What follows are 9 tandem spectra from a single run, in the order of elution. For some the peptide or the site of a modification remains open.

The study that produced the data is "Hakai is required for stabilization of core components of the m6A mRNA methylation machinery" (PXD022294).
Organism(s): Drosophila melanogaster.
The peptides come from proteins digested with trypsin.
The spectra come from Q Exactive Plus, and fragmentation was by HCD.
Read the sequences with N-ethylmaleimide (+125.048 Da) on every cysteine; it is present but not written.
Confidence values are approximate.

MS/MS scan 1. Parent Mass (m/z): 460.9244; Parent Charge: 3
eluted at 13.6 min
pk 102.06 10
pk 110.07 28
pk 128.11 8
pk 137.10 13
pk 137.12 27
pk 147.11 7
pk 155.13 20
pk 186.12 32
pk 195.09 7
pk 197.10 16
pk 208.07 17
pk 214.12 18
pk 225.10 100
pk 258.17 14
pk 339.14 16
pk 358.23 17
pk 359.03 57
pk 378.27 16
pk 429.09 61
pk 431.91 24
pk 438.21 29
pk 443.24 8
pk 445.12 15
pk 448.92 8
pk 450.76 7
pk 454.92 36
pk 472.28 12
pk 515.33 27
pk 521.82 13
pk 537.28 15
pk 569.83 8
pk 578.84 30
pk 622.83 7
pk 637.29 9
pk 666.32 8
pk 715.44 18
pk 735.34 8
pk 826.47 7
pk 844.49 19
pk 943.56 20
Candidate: SHNVVESLHSK[Label:13C(6)15N(2)]K[Label:13C(6)15N(2)]
Assignment confidence: confident, 99%
PTMs: a heavy SILAC label on K11 and a heavy SILAC label on K12; Calculated mass: 1379.7492 Da; Backbone bonds with an ion: 9 of 11; Order taken from the database: S7-L8, S10-K11
Peak annotations: 102.06 (imm. E); 110.07 (imm. H); 137.12 (y(1)-H2O); 155.13 (y(1)); 186.12 (int(NV-CO)); 197.10 (a(2)); 214.12 (int(NV)); 225.10 (b(2)); 258.17 (y(4)++); 339.14 (b(3)); 358.23 (y(6)++); 378.27 (y(3)); 431.91 (y(11)+++); 438.21 (b(4)); 454.92 (parent-H2O+++); 472.28 (y(8)++); 515.33 (y(4)); 521.82 (y(9)++); 537.28 (b(5)); 569.83 (y(10)-H2O++); 578.84 (y(10)++); 666.32 (b(6)); 715.44 (y(6)); 735.34 (b(7)-H2O); 826.47 (y(7)-H2O); 844.49 (y(7)); 943.56 (y(8))

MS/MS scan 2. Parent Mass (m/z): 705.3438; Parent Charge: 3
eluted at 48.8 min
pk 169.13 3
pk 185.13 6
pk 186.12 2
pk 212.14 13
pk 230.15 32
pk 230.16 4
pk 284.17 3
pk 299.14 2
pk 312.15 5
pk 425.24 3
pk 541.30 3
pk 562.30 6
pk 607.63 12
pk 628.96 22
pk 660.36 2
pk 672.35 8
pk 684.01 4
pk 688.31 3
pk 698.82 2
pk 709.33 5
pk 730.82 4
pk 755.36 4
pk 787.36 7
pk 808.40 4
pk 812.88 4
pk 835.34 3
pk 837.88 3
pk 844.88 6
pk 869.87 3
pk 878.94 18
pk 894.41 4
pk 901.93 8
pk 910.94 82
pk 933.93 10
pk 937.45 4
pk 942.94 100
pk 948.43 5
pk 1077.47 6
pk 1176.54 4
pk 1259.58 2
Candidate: TKPVDLHM[Oxidation]VELMEM[Dioxidation]QHK
Assignment confidence: tentative, 50%
Runners-up: TKPVDLHM[Oxidation]VELM[Dioxidation]EMQHK - doubtful, 35%
Species: Drosophila melanogaster
Peak annotations (first sequence): 212.14 (b(2)-H2O); 230.15 (b(2)); 284.17 (y(2)); 425.24 (int(PVDL)); 541.30 (b(5)); 562.30 (int(PVDLH)); 628.96 (y(15)+++); 684.01 (parent-CH4SO+++); 698.82 (y(11)-CH4SO++); 709.33 (int(PVDLHM[Oxidation])); 730.82 (y(11)++); 755.36 (y(12)-CH4SO++); 787.36 (y(12)++); 812.88 (y(13)-CH4SO++); 835.34 (y(6)); 844.88 (y(13)++); 894.41 (y(14)++); 910.94 (y(15)-CH4SO++); 933.93 (y(15)-H2O++); 942.94 (y(15)++); 948.43 (y(7)); 1077.47 (y(8)); 1176.54 (y(9)); 1259.58 (y(10)-CH4SO)

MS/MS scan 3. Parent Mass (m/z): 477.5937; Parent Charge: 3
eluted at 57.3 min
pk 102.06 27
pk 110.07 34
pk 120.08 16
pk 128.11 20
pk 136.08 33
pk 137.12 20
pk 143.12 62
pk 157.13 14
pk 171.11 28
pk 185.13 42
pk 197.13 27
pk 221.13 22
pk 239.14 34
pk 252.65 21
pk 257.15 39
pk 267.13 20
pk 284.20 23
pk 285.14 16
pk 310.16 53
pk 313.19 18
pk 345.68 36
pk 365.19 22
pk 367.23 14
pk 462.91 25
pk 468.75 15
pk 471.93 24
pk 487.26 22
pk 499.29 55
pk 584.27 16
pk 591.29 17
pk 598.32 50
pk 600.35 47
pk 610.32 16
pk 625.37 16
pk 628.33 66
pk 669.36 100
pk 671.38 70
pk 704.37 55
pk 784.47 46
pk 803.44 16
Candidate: NLHPELVESVQR[Label:13C(6)15N(4)]
Assignment confidence: confident, 99%
PTMs: a heavy SILAC label on R12; Calculated mass: 1429.7553 Da; Backbone bonds with an ion: 7 of 11; Species: Drosophila melanogaster; Order taken from the database: N1-H3, P4-E5, S9-V10
Peak annotations: 102.06 (imm. E); 110.07 (imm. H); 185.13 (y(1)); 313.19 (y(2)); 365.19 (b(3)); 499.29 (y(4)); 591.29 (b(5)); 610.32 (y(5)-H2O); 628.33 (y(5)); 704.37 (b(6)); 803.44 (b(7))

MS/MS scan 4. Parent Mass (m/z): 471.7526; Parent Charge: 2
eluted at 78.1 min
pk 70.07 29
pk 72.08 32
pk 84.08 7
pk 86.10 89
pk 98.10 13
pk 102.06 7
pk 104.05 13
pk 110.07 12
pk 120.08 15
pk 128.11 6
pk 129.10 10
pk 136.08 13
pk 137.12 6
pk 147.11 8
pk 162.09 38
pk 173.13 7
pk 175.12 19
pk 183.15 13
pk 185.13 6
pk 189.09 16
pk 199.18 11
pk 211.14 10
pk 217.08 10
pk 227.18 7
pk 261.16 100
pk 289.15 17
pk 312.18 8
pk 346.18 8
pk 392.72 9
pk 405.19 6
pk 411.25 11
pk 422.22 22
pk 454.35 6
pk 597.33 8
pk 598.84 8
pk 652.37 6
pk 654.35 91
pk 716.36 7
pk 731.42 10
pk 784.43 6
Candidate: [Delta:H(2)C(2)]-VYGWVHR
Assignment confidence: doubtful, 35%
Peak annotations: 72.08 (imm. V); 98.10 (a(1)); 110.07 (imm. H); 136.08 (imm. Y); 175.12 (y(1)); 261.16 (a(2)); 289.15 (b(2)); 312.18 (y(2)); 346.18 (b(3)); 411.25 (y(3)); 597.33 (y(4)); 654.35 (y(5))

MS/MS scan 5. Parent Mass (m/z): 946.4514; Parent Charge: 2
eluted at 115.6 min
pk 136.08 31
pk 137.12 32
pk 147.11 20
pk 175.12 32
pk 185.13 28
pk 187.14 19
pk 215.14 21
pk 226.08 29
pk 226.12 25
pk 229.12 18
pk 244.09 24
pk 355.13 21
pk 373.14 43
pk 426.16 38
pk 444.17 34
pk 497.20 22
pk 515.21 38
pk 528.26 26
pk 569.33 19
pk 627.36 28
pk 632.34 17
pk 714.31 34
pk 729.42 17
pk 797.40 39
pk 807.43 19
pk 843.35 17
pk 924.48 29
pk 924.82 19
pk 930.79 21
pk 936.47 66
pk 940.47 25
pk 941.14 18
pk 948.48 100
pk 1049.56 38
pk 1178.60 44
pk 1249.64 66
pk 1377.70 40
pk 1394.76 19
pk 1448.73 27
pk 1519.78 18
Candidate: [Acetyl]-SNEAAQAEIEEAM[Oxidation]TIVK
Assignment confidence: leaning, 75%
Peak annotations: 147.11 (y(1)); 187.14 (int(TI-CO)); 215.14 (int(TI)); 226.08 (b(2)-H2O); 244.09 (b(2)); 355.13 (b(3)-H2O); 373.14 (b(3)); 426.16 (b(4)-H2O); 444.17 (b(4)); 497.20 (b(5)-H2O); 515.21 (b(5)); 714.31 (b(7)); 807.43 (y(7)); 843.35 (b(8)); 936.47 (y(8)); 1049.56 (y(9)); 1178.60 (y(10)); 1249.64 (y(11)); 1377.70 (y(12)); 1448.73 (y(13)); 1519.78 (y(14))

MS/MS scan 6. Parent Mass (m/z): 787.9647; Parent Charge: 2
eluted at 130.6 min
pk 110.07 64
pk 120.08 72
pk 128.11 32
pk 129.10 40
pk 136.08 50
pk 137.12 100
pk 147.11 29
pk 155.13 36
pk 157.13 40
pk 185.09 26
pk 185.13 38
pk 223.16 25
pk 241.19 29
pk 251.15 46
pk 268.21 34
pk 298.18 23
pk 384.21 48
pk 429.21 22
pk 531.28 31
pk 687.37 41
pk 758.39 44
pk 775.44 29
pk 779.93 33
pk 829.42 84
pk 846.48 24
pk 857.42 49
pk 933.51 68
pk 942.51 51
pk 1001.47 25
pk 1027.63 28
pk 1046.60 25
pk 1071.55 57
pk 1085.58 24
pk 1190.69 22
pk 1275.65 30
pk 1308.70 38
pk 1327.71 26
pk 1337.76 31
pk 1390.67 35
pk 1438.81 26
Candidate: K[Label:13C(6)15N(2)]TFYYLEQLILK[Label:13C(6)15N(2)]
Assignment confidence: fairly confident, 90%
PTMs: a heavy SILAC label on K1 and a heavy SILAC label on K12; Calculated mass: 1573.9091 Da; Backbone bonds with an ion: 6 of 11; Species: Drosophila melanogaster; Order taken from the database: Y5-I10
Peak annotations: 120.08 (imm. F); 136.08 (imm. Y); 137.12 (y(1)-H2O); 155.13 (y(1)); 268.21 (y(2)); 1027.63 (y(8)); 1190.69 (y(9)); 1337.76 (y(10)); 1438.81 (y(11))

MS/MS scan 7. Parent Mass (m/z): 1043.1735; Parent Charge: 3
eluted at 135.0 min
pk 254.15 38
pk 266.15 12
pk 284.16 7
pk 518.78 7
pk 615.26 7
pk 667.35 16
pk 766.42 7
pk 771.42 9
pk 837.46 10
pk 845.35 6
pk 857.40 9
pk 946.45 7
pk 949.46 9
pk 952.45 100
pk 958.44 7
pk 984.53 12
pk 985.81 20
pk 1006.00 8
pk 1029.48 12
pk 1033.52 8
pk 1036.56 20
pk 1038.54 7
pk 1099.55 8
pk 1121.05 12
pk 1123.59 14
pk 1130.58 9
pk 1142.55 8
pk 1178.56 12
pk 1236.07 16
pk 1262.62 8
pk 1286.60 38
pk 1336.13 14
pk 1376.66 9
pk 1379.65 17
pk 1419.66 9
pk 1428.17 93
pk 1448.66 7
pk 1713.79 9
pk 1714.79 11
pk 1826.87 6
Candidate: ATVPSVTDDTELALSSYNYDFAVSNYRK as its M+1 isotope
Assignment confidence: confident, 99%
PTMs: none; Calculated mass: 3125.4829 Da; Backbone bonds with an ion: 18 of 27; Order taken from the database: A1-V3, T10-E11, S15-Y17, S24-K28
Peak annotations: 254.15 (b(3)-H2O); 266.15 (int(VPS-H2O)); 284.16 (int(VPS)); 615.26 (int(PSVTDD)); 667.35 (y(5)); 766.42 (y(6)); 837.46 (y(7)); 857.40 (y(14)++); 949.46 (y(16)++); 952.45 (y(25)+++); 984.53 (y(8)); 1006.00 (y(17)++); 1099.55 (y(9)); 1121.05 (y(19)++); 1178.56 (y(20)++); 1236.07 (y(21)++); 1262.62 (y(10)); 1286.60 (y(22)++); 1336.13 (y(23)++); 1376.66 (y(11)); 1379.65 (y(24)++); 1419.66 (y(25)-NH3++); 1428.17 (y(25)++); 1713.79 (y(14)); 1714.79 (y(14) M+1); 1826.87 (y(15))

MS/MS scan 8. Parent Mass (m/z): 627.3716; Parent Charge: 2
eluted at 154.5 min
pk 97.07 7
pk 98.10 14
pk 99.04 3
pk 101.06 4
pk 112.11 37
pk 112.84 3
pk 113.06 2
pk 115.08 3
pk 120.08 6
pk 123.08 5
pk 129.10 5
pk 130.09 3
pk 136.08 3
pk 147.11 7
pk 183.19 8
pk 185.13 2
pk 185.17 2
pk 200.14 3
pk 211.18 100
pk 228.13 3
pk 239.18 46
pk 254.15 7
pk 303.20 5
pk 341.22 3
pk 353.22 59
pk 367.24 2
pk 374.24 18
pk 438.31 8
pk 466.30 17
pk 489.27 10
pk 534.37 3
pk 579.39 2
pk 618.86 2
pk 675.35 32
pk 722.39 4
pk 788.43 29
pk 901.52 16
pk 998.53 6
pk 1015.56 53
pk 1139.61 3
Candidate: [Delta:H(2)C(2)]-VLNLLWDAGVK
Assignment confidence: leaning, 80%
Peak annotations: 98.10 (a(1)); 129.10 (y(1)-H2O); 130.09 (y(1)-NH3); 147.11 (y(1)); 200.14 (int(LN-CO)); 211.18 (a(2)); 228.13 (int(LN)); 239.18 (b(2)); 303.20 (y(3)); 341.22 (int(LNL)); 353.22 (b(3)); 374.24 (y(4)); 438.31 (a(4)); 466.30 (b(4)); 489.27 (y(5)); 579.39 (b(5)); 618.86 (parent-NH3++); 675.35 (y(6)); 788.43 (y(7)); 901.52 (y(8)); 998.53 (y(9)-NH3); 1015.56 (y(9))

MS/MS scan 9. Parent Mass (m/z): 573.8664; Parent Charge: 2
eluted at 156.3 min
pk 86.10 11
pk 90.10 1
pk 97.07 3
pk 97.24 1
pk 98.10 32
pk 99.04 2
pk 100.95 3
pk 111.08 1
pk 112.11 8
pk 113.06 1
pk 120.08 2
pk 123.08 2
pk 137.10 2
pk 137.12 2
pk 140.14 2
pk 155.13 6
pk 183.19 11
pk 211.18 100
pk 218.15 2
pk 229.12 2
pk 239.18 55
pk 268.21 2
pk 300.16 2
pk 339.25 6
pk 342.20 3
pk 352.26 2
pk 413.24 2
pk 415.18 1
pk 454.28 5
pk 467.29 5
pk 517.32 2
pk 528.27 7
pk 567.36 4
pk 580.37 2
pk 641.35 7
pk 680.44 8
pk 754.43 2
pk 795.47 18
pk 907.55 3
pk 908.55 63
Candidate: none found